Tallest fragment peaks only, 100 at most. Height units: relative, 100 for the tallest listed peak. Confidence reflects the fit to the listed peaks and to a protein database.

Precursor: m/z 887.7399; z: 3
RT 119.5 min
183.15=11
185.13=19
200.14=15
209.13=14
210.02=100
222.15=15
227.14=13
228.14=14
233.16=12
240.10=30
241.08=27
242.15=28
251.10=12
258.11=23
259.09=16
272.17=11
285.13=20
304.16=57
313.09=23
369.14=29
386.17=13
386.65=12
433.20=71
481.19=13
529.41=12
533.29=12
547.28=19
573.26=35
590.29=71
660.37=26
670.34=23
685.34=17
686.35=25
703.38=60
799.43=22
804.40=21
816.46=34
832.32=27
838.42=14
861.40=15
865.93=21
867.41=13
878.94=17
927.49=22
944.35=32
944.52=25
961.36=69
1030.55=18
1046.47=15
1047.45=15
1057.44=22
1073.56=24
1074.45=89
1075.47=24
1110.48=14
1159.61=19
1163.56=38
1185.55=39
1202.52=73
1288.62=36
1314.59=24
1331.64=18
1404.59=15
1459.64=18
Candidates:
- QC(+57.02)REEEELQQEEEQLLR(+0.98)EER - highly likely, 90%
Formula: C106H173N33O45S
Monoisotopic mass: 2660.1984 Da
Protein match: Trichohyalin (TCHH, Q07283)
Residues: 1109-1128
Species: Homo sapiens
Peak labels: 1074.45 = b8 | 1202.52 = b9 | 433.20 = y3 | 590.29 = y4 | 961.36 = b7 | 703.38 = y5 | 304.16 = y2 | 573.26 = y4-NH3 | 816.46 = y6 | 944.35 = b7-NH3 | 240.10 = int QE-H2O | 242.15 = int LQ | 832.32 = b6 | 241.08 = int EE-H2O | 944.52 = y7 | 686.35 = y5-NH3 | 1073.56 = y8 | 258.11 = int QE | 1057.44 = b8-NH3 | 927.49 = y7-NH3 | 799.43 = y6-NH3 | 1331.64 = y10 | 259.09 = int EE | 481.19 = b7++ | 386.17 = int QQE

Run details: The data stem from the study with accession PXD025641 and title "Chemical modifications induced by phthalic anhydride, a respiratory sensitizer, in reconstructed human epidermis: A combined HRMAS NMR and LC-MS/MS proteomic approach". The sample is from Homo sapiens. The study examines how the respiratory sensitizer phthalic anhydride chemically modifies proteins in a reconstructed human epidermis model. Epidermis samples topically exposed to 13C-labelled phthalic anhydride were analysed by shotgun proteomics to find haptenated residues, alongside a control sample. Sample details: material: reconstructed human epidermis; treatment: phthalic anhydride (13C). Digestion was done with trypsin. Acquisition was done on Q Exactive HF.